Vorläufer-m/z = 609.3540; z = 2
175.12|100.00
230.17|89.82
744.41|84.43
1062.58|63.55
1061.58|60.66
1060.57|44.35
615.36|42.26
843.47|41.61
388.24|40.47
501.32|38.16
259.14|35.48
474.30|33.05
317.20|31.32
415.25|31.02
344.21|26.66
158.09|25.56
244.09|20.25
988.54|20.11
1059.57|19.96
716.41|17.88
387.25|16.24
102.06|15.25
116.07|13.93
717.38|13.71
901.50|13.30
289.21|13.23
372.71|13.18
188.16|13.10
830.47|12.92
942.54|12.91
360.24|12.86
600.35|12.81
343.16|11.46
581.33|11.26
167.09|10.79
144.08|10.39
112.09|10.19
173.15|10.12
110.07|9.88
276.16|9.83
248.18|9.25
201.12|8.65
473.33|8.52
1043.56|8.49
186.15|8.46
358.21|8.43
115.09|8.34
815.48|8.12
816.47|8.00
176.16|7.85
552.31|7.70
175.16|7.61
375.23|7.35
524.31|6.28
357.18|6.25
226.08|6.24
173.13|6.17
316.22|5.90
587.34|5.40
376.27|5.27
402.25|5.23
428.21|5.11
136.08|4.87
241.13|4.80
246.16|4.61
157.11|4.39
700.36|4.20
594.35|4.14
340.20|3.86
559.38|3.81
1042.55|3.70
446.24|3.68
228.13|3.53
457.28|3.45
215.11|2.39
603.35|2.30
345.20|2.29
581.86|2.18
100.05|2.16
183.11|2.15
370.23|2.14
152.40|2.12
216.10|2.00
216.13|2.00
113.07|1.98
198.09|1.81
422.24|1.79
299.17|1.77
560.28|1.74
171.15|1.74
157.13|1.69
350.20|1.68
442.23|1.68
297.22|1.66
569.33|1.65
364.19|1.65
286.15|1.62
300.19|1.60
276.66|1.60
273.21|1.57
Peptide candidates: {"(+229.16)-SAINEVVTR": 0.99}
Chemical formula: C49[13C]4H93N14[15N]O17 | Calculated mass: 1216.6978 Da | Intensity explained: 61% | Bonds covered: 8 of 8 | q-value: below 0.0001 | Species: Mus musculus
Peak labels: imm. E = 102.06, imm. R-NH3 = 112.09, y1-H2O = 157.11, y1-NH3 = 158.09, int VT-CO = 173.13, y1 = 175.12, int VT-H2O = 183.11, int VT = 201.12, int NE-CO = 216.10, int NE-H2O = 226.08, int IN = 228.13, intact tag = 230.17, int NE = 244.09, y2-NH3 = 259.14, y2 = 276.16, a1 = 289.21, int AIN = 299.17, int VVT = 300.19, b1 = 317.20, int NEV = 343.16, int INE = 357.18, y3-NH3 = 358.21, a2 = 360.24, b2-H2O = 370.23, y3 = 375.23, b2 = 388.24, int AINE = 428.21, int NEVV = 442.23, y4-NH3 = 457.28, a3 = 473.33, y4 = 474.30, b3 = 501.32, parent-H2O++ = 600.35, y5 = 603.35, b4 = 615.36, y6-NH3 = 700.36, a5 = 716.41, y6 = 717.38, b5 = 744.41, a6 = 815.48, y7 = 830.47, b6 = 843.47, y8 = 901.50, b7 = 942.54

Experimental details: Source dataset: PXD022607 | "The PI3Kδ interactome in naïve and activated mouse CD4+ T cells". Species: Mus musculus. Sample conditions: material: CD4+ T cell blasts; extract: streptavidin affinity purification; mixed: p110δ-AviTag vs control pull-down, unstimulated vs TCR-stimulated. The proteins underwent trypsin digestion. The fragmentation method was HCD, and the measurements were made on Q Exactive Plus.